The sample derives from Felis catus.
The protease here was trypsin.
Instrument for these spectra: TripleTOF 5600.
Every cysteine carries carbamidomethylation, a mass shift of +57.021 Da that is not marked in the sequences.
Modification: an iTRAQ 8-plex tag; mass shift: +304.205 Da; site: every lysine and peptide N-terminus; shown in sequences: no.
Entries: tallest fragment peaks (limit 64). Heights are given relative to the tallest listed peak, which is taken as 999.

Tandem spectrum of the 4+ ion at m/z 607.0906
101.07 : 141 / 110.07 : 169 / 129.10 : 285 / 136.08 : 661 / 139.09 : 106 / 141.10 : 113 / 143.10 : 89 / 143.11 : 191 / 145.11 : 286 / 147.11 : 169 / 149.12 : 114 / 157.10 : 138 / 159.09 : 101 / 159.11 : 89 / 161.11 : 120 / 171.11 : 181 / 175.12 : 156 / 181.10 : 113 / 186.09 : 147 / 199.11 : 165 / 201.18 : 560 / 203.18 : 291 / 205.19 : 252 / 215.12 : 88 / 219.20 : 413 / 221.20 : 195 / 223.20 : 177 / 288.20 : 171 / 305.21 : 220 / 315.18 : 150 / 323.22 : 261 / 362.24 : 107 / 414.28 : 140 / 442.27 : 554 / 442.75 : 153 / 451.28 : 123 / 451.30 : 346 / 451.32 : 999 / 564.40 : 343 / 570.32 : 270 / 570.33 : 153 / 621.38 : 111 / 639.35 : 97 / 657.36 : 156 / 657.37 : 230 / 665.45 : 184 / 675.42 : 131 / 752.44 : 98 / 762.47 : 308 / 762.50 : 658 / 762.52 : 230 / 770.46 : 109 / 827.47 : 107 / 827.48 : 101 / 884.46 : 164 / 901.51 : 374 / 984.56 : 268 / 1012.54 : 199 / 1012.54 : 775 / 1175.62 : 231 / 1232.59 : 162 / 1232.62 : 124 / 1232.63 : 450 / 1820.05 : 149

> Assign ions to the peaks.
451.32 (y1) | 564.40 (y2) | 665.45 (y3) | 762.50 (y4) | 442.27 (b1) | 570.33 (b2) | 657.36 (b3) | 770.46 (b4) | 827.47 (b5) | 442.75 (b6^2+) | 1012.54 (b7) | 1175.62 (b8) | 1232.63 (b9) | 639.35 (b3-H2O) | 752.44 (b4-H2O) | 414.28 (a1) | 984.56 (a7) | 129.10 (internal-GV-CO) | 157.10 (internal-GV) | 171.11 (internal-LG) | 181.10 (internal-PT-H2O) | 186.09 (internal-GQ) | 199.11 (internal-PT) | 110.07 (Imm-H) | 136.08 (Imm-Y)

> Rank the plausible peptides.
  HQSLGGQYGVQGFPTIK, probability 0.99

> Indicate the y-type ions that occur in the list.
y1, y2, y3 and y4.

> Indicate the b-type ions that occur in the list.
b1, b2, b3, b4, b5, b6, b7, b8 and b9.

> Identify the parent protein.
Protein disulfide-isomerase A6 (PDIA6, A0ABI7X3W3), residues 86 to 102.

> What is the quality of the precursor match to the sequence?
The calculated m/z is 607.0917, so the error is -1.7 ppm.